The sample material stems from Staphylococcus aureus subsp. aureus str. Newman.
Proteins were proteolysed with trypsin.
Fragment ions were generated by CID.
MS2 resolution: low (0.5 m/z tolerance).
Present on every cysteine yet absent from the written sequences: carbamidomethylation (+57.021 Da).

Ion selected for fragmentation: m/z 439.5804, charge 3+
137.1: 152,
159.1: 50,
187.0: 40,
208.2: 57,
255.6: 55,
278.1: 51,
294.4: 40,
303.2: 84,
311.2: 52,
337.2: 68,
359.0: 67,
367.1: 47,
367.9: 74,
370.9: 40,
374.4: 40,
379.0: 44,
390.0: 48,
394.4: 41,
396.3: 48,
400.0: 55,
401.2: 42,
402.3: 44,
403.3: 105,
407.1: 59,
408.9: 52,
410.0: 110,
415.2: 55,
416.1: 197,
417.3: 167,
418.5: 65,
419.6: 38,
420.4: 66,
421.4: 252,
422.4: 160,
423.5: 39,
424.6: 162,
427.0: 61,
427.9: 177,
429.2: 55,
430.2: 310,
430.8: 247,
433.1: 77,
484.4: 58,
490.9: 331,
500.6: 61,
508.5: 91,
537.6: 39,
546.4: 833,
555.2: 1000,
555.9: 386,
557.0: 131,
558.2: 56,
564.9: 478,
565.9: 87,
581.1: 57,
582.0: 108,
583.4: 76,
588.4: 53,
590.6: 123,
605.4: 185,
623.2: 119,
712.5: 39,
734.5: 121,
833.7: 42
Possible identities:
- AK(+8.01)EFVENAK(+8.01)EK(+8.01) 0.99
Mods: a heavy SILAC label on K2, a heavy SILAC label on K9 and a heavy SILAC label on K11 | Calculated mass: 1315.7198 Da | Share of listed intensity explained: 47% | Bonds covered: 8 of 10 | Source protein: UPF0337 protein SAV0840 (SAV0840, Q99VG5) | Species: Staphylococcus aureus
Fragment ions:
137.1: 152 y1-H2O,
159.1: 50 unknown,
187.0: 40 unknown,
208.2: 57 b2,
255.6: 55 unknown,
278.1: 51 unknown,
294.4: 40 unknown,
303.2: 84 y5++,
311.2: 52 unknown,
337.2: 68 b3,
359.0: 67 unknown,
367.1: 47 unknown,
367.9: 74 y6++,
370.9: 40 unknown,
374.4: 40 unknown,
379.0: 44 unknown,
390.0: 48 unknown,
394.4: 41 unknown,
396.3: 48 unknown,
400.0: 55 unknown,
401.2: 42 unknown,
402.3: 44 y3-H2O,
403.3: 105 y3-NH3,
407.1: 59 unknown,
408.9: 52 unknown,
410.0: 110 unknown,
415.2: 55 unknown,
416.1: 197 y10+++,
417.3: 167 unknown,
418.5: 65 unknown,
419.6: 38 unknown,
420.4: 66 y3,
421.4: 252 unknown,
422.4: 160 unknown,
423.5: 39 unknown,
424.6: 162 unknown,
427.0: 61 unknown,
427.9: 177 unknown,
429.2: 55 unknown,
430.2: 310 unknown,
430.8: 247 unknown,
433.1: 77 unknown,
484.4: 58 b4,
490.9: 331 y8++,
500.6: 61 unknown,
508.5: 91 b9-H2O++,
537.6: 39 unknown,
546.4: 833 y9-H2O++,
555.2: 1000 y9++,
555.9: 386 unknown,
557.0: 131 unknown,
558.2: 56 unknown,
564.9: 478 unknown,
565.9: 87 unknown,
581.1: 57 unknown,
582.0: 108 b10++,
583.4: 76 b5,
588.4: 53 unknown,
590.6: 123 unknown,
605.4: 185 y5,
623.2: 119 y10++,
712.5: 39 b6,
734.5: 121 y6,
833.7: 42 unknown